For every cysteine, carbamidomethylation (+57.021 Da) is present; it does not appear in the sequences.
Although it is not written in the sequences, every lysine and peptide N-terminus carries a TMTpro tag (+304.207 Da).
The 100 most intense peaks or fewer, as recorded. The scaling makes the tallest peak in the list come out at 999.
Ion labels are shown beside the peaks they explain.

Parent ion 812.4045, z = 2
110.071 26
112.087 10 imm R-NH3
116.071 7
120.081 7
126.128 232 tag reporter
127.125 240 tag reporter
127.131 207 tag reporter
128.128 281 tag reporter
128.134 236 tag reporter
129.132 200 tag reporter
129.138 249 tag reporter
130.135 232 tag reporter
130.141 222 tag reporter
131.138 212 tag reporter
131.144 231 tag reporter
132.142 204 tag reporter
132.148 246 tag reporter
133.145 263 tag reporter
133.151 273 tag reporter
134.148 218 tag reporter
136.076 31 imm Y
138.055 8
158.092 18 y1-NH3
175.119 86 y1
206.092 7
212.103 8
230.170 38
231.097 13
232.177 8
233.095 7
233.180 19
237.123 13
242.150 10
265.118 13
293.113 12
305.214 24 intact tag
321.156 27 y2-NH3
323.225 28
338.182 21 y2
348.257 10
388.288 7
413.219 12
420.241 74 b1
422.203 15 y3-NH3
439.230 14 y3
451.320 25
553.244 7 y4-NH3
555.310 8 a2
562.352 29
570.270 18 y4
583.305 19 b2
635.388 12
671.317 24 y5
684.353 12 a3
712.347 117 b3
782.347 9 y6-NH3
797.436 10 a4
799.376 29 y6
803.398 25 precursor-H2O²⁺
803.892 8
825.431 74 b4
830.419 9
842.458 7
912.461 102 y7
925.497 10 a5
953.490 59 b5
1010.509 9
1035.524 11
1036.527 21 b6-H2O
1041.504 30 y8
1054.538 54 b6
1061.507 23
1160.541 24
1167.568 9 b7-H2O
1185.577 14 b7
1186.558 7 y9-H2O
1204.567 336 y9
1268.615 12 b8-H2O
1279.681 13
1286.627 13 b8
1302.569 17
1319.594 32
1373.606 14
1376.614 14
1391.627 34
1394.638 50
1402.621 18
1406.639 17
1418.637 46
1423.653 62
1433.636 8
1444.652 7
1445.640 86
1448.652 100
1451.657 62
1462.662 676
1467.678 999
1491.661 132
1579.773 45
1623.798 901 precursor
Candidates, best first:
- DYELQTMTYR (prob. 99%)
Modified residues: only the fixed ones; Elemental formula: C65[13C]7H111N15[15N]2O23S; Calculated mass: 1622.7935 Da; Share of listed intensity explained: 68%; Protein: Dystonin (Dst, A0A8I5ZQD4); Protein positions: 1541-1550; Protein's organism: Rattus norvegicus

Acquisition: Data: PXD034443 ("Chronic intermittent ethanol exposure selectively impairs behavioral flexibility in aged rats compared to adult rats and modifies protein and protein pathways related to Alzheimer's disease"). Taxon: Rattus norvegicus. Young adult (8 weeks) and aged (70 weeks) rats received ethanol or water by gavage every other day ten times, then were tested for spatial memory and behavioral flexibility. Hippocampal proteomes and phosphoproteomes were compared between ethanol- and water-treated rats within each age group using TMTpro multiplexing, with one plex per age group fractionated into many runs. Conditions of this sample: material: hippocampus; time: young adult (8 weeks old at start); tmt mix: ethanol gavage and water gavage rats; fraction: 17. The enzyme used for digestion was trypsin. The instrument was Q Exactive HF.